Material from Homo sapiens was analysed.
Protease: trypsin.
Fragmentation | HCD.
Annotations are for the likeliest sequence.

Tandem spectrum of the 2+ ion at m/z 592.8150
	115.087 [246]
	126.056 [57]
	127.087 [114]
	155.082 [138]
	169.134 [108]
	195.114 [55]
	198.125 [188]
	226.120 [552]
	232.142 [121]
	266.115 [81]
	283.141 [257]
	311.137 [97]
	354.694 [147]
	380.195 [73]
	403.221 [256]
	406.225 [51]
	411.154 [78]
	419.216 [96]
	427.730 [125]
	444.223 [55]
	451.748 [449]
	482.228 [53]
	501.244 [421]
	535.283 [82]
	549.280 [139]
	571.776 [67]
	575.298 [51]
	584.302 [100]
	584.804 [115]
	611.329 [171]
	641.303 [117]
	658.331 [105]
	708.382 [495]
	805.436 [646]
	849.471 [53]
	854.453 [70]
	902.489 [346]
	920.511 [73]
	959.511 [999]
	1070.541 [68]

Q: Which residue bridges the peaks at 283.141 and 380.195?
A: A residue mass of 97.053, that of proline (P), matches the observed gap of 97.054.

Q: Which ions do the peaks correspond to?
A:
internal GP-28: 127.087
internal GP: 155.082
internal PP: 195.114
a2: 198.125
b2: 226.120
y2: 232.142
b3-17: 266.115
b3: 283.141
y7^2+: 354.694
b4: 380.195
y8^2+: 403.221
y9^2+: 451.748
parent-17^2+: 584.302
parent-17^2+ iso1: 584.804
y6: 611.329
y7: 708.382
y8: 805.436
y9: 902.489
y10: 959.511
y11-17: 1070.541

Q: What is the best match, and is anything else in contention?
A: PQGPPPPPQGGR
Chance of being right: 99%

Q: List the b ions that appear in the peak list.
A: b2, b3 and b4.